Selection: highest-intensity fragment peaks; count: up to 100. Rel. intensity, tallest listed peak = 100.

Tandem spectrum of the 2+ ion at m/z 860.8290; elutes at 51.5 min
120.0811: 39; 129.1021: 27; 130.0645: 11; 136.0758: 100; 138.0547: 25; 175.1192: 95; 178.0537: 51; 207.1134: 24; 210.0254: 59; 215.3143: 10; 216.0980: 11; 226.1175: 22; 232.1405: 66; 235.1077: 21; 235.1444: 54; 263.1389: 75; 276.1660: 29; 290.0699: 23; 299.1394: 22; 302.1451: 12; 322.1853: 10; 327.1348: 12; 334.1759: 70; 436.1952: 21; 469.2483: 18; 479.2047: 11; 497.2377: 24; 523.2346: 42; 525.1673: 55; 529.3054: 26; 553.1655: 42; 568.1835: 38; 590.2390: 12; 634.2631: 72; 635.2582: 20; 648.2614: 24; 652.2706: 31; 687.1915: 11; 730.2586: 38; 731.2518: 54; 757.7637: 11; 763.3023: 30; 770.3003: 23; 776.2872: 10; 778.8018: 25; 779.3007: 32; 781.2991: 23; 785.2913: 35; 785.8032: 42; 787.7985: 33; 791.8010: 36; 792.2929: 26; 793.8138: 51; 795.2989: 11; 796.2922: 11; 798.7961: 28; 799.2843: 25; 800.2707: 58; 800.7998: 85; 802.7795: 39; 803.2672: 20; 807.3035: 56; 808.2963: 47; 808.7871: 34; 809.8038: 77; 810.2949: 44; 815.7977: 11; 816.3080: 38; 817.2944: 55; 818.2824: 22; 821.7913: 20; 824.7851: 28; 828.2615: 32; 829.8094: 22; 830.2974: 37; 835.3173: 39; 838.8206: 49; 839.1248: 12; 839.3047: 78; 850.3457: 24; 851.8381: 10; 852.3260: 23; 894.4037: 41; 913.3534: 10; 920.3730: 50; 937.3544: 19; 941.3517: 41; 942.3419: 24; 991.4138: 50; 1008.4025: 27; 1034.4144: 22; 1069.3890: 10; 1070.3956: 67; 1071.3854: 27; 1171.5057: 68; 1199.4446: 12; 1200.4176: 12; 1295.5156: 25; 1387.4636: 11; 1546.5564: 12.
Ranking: no reliable match

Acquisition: In terms of species, the sample is from Homo sapiens. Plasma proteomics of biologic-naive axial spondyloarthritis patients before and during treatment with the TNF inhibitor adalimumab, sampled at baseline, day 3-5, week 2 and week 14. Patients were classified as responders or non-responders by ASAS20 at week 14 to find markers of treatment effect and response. Experimental condition: material: depleted plasma; treatment: adalimumab; clinical group: axial spondyloarthritis, responder. Peptides were generated by digestion with trypsin. Measurements were performed with Q Exactive HF as the instrument.